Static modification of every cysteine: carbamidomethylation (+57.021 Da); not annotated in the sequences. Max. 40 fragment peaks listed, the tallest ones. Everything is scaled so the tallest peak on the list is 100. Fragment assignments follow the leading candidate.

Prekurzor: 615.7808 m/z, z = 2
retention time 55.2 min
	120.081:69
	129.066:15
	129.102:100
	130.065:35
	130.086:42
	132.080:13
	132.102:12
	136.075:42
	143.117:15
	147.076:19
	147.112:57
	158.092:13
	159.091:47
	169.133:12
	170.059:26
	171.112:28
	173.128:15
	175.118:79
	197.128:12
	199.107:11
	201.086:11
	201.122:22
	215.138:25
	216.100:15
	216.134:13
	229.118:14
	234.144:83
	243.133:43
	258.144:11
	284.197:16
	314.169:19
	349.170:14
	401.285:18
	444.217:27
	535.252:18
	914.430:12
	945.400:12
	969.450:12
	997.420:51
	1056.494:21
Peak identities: 147.112 y1 | 234.144 y2 | 349.170 y3 | 535.252 y4 | 1056.494 y9 | 997.420 b9 | 129.102 y1-H2O | 130.086 y1-NH3 | 216.134 y2-H2O | 147.076 a2 | 258.144 internal-SGL | 284.197 internal-GLL | 159.091 imm(W)
Match: SSSGLLEWDSK plus a sodium ion in place of a proton (+21.982 Da), site not determined
Posterior probability: 90%
Taxon: Mus musculus

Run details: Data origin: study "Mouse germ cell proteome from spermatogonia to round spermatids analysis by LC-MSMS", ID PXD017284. Organism of origin: Mus musculus. Recorded for this sample: material: male germ cells; fraction: fraction 1. Proteolysis was carried out with trypsin. Instrument: Q Exactive HF; fragmentation: HCD.